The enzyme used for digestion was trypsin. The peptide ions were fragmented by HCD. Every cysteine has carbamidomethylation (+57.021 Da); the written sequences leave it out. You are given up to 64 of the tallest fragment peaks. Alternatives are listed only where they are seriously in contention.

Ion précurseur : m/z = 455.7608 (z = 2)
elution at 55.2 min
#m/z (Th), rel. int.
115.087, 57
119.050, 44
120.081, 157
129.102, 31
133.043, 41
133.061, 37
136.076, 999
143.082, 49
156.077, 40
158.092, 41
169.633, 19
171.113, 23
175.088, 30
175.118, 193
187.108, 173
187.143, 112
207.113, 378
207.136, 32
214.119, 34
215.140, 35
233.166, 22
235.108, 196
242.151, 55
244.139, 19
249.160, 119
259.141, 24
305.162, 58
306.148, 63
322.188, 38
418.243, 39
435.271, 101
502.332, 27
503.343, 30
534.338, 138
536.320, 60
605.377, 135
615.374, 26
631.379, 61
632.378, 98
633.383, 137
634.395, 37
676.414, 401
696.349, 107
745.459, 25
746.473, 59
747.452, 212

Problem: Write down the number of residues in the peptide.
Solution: Peptide length = 8 residues.

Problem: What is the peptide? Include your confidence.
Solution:
#1 YAAAVLFR: 0.99

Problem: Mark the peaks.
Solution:
m/z 115.09: internal-AA-CO
m/z 120.08: immonium F
m/z 136.08: immonium Y
m/z 143.08: internal-AA
m/z 158.09: y1-NH3
m/z 171.11: internal-AV
m/z 175.12: y1
m/z 207.11: a2
m/z 214.12: internal-AAA
m/z 235.11: b2
m/z 242.15: internal-AAV
m/z 305.16: y2-NH3
m/z 306.15: b3
m/z 322.19: y2
m/z 418.24: y3-NH3
m/z 435.27: y3
m/z 534.34: y4
m/z 605.38: y5
m/z 676.41: y6
m/z 747.45: y7

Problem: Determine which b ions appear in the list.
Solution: b2 and b3.

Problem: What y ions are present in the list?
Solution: y1, y2, y3, y4, y5, y6 and y7.

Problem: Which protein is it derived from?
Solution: Junction plakoglobin (JUP, P14923), residues 644 to 651; the same sequence is also encoded elsewhere (other genes: 1).